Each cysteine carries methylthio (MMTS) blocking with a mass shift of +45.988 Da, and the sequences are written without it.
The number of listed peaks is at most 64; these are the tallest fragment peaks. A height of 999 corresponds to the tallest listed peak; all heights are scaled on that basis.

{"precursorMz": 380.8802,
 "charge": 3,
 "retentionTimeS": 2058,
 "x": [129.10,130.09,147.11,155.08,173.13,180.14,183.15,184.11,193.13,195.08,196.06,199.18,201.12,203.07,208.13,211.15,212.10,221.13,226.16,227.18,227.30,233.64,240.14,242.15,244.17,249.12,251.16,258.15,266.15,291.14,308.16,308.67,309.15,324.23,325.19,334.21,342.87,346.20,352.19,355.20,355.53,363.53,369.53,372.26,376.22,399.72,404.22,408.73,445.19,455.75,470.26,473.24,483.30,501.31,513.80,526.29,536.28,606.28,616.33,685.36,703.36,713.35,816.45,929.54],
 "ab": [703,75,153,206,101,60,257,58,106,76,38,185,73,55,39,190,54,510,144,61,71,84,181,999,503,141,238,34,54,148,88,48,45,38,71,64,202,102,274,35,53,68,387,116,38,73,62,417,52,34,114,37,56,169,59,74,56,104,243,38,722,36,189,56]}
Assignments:
- 147.11: y1+ +K
- 244.17: y2+ +P
- 372.26: y3+ +K
- 501.31: y4+ +E
- 251.16: y4++
- 616.33: y5+ +D
- 308.67: y5++
- 703.36: y6+ +S
- 352.19: y6++
- 816.45: y7+ +L
- 408.73: y7++
- 929.54: y8+ +L
- 513.80: y9++ +P
- 342.87: y9+++
- 212.10: b2+ +NP
- 325.19: b3+ +L
- 129.10: y1-H2O+
- 130.09: y1-NH3+
- 226.16: y2-H2O+
- 483.30: y4-H2O+
- 242.15: y4-H2O++
- 685.36: y6-H2O+
- 399.72: y7-H2O++
- 195.08: b2-NH3+
- 308.16: b3-NH3+
- 184.11: a2+
- 173.13: internal LS-CO
- 183.15: internal PL-CO
- 199.18: internal LL-CO
- 201.12: internal LS
- 203.07: internal SD
- 211.15: internal PL
- 227.18: internal LL
- 240.14: internal EK-H2O
- 258.15: internal EK
- 324.23: internal PLL
- 355.20: internal EKP
- 445.19: internal LSDE
- 526.29: internal PLLSD
Assignment: NPLLSDEKPK
Assignment confidence: almost certain, 99%
Competing matches: none found
Modified residues: none; Chemical formula: C50H85N13O17; Neutral mass: 1139.619 Da; Order taken from the database: none

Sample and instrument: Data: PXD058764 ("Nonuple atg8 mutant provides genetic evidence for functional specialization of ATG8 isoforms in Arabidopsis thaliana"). Sampled organism(s): Arabidopsis thaliana. The sample: strain: Col-0; material: seedlings, 7-day-old; extract: streptavidin pull-down of biotinylated proteins, on-bead trypsin digest. Cleavage enzyme: trypsin. The instrument in this experiment was Orbitrap Exploris 480; ions were fragmented by HCD.